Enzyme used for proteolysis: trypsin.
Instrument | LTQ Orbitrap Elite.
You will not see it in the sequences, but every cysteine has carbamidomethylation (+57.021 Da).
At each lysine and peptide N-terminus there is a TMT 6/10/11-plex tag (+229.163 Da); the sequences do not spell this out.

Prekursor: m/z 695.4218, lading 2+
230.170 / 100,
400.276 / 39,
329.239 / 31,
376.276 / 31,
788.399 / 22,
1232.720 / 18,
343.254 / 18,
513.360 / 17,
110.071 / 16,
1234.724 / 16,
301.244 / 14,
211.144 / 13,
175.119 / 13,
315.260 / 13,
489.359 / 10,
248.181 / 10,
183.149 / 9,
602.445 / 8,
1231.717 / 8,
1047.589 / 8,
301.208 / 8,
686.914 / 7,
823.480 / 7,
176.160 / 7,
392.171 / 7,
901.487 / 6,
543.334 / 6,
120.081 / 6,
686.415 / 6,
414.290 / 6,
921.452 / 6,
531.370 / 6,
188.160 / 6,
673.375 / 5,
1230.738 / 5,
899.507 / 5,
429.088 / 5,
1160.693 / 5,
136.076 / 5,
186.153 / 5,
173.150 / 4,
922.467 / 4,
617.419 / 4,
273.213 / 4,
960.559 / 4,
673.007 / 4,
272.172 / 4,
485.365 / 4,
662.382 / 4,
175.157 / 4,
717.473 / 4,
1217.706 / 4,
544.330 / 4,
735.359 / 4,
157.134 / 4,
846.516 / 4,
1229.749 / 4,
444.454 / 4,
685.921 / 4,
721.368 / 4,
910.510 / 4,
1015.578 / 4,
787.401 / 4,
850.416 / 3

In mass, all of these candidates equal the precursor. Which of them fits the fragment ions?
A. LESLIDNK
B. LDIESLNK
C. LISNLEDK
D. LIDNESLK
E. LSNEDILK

Option: E; peptide: LSNEDILK.

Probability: 99%
Fragment annotation:
y1+ 376.276
y2+ 489.359
y3+ 602.445
y4+ 717.473
y5+ 846.516
y6+ 960.559
y7+ 1047.589
b1+ 343.254
b3+ 544.330
b4+ 673.375
b5+ 788.399
b6+ 901.487
a1+ 315.260
precursor-H2O++ 686.415
precursor-NH3++ 686.914
whole tag 230.170